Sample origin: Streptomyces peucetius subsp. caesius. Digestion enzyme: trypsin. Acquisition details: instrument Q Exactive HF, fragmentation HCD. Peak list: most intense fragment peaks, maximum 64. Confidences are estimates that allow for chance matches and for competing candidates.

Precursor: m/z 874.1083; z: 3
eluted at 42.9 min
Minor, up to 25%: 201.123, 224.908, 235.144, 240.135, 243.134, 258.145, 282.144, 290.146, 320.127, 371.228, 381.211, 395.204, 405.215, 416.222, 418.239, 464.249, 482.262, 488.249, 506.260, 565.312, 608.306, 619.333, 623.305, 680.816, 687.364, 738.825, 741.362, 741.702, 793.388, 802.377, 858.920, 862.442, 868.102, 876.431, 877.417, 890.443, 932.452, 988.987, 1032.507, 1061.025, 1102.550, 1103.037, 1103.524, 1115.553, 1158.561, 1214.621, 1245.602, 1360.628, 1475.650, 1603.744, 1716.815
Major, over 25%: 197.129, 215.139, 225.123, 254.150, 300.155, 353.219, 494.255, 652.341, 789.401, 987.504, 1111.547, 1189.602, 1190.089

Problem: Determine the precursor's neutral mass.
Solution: Neutral mass: 2619.303 Da; formula: (m/z − 1.00728) × 3.

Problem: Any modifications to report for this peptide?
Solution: No.

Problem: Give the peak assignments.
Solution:
m/z 290.15: y2 +DR
m/z 418.24: y3 +K
m/z 565.31: y4 +F
m/z 652.34: y5 +S
m/z 789.40: y6 +H
m/z 395.20: y6^2
m/z 890.44: y7 +T
m/z 987.50: y8 +P
m/z 494.26: y8^2
m/z 1158.56: y10 +GN
m/z 1245.60: y11 +S
m/z 623.31: y11^2
m/z 1360.63: y12 +D
m/z 680.82: y12^2
m/z 1475.65: y13 +D
m/z 1603.74: y14 +K
m/z 802.38: y14^2
m/z 1716.82: y15 +I
m/z 858.92: y15^2
m/z 932.45: y16^2 +F
m/z 988.99: y17^2 +L
m/z 1032.51: y18^2 +S
m/z 1061.03: y19^2 +G
m/z 1111.55: y20^2 +T
m/z 1189.60: y22^2 +GV
m/z 243.13: b2 +EL
m/z 300.16: b3 +G
m/z 1102.55: y20-H2O^2
m/z 1103.04: y20-NH3^2
m/z 225.12: b2-H2O
m/z 282.14: b3-H2O
m/z 381.21: b4-H2O
m/z 482.26: b5-H2O
m/z 215.14: a2
m/z 868.10: parent-H2O^3
m/z 201.12: VT internal
m/z 240.14: GVT-H2O internal
m/z 258.15: GVT internal
m/z 371.23: LGVT internal
m/z 405.22: GSLF internal

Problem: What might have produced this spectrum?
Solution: ELGVTGSLFIKDDSGNPTHSFKDR (0.99)